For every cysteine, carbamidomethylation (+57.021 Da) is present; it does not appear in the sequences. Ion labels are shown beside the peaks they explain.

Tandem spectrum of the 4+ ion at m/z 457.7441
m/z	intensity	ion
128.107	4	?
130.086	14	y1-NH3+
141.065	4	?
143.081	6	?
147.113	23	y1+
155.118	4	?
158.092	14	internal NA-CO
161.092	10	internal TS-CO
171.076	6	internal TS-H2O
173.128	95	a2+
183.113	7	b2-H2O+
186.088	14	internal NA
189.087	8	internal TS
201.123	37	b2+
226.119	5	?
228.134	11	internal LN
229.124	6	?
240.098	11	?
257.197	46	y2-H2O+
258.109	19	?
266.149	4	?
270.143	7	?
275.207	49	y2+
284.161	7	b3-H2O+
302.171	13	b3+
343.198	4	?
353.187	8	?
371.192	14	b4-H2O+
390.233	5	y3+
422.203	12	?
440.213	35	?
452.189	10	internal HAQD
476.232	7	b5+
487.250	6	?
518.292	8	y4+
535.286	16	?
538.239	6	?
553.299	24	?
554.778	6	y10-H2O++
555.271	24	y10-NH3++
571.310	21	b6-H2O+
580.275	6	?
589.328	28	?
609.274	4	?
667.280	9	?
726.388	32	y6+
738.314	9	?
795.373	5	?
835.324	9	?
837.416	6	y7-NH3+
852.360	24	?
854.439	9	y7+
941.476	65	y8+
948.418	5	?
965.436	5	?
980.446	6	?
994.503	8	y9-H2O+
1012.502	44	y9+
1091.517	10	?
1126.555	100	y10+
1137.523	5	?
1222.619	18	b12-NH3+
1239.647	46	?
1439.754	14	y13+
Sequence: TVTSSILNASQHAQDKK
Chance of being right: 0.99
Modified residues: none; Elemental formula: C76H130N24O28; Precursor error: -0.7 ppm; Matched intensity: 68%; Bonds covered: 13 of 16; Species: Sordaria macrospora; Order not shown by the fragments: T1-V2, H12-A13

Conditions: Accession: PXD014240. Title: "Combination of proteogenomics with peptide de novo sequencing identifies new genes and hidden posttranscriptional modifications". Species of origin: Sordaria macrospora. The digestion used trypsin.